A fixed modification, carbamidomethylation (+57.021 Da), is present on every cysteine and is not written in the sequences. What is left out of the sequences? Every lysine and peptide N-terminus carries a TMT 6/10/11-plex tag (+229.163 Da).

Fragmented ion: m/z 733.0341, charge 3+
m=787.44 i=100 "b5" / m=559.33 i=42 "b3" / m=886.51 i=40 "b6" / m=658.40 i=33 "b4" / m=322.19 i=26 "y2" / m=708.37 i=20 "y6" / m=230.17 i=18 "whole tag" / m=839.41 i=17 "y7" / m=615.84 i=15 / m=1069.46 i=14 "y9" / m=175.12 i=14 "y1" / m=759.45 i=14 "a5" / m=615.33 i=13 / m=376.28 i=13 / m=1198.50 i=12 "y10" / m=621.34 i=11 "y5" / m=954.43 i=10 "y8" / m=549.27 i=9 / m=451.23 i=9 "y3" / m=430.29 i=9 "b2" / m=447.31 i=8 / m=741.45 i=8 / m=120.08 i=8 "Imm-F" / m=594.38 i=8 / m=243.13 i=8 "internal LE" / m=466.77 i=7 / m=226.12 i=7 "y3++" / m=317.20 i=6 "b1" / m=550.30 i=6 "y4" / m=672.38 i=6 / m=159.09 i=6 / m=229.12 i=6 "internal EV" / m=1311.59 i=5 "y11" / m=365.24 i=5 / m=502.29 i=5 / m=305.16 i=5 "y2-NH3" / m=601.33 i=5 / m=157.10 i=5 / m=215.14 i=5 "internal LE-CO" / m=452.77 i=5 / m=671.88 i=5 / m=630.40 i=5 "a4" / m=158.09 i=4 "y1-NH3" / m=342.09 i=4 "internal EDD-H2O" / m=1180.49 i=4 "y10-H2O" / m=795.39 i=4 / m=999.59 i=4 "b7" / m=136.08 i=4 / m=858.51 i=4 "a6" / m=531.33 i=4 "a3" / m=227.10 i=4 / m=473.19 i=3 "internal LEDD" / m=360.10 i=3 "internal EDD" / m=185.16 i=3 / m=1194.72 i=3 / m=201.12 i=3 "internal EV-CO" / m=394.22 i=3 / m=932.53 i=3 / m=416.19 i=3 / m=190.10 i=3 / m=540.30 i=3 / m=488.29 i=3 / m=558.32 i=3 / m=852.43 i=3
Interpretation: SLEVEVLEDDMSAVEFR
Estimated probability: 99%
Mods: only the fixed ones; Chemical formula: C92[13C]4H154N21[15N]O34S; Mass error: -0.8 ppm; Intensity explained: 75%; Cleavages seen: 16 of 16; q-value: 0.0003; Protein match: BOS complex subunit NOMO1 (NOMO1, Q15155); Protein positions: 570-586; Order not fixed by the main ion series: none

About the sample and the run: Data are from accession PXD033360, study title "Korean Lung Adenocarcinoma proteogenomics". Organism(s): Homo sapiens. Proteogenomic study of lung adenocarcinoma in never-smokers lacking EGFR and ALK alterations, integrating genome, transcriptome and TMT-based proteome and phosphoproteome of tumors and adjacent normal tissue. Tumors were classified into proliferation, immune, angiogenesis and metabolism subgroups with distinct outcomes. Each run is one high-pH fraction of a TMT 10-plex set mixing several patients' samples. Sample conditions: material: lung tissue; clinical group: never-smoker lung adenocarcinoma without EGFR or ALK alteration; extract: tryptic peptides, high-pH reversed-phase fraction, global proteome; fraction: 11. Proteins were subjected to digestion with trypsin. The measurements used Q Exactive as the mass spectrometer and HCD for fragmentation.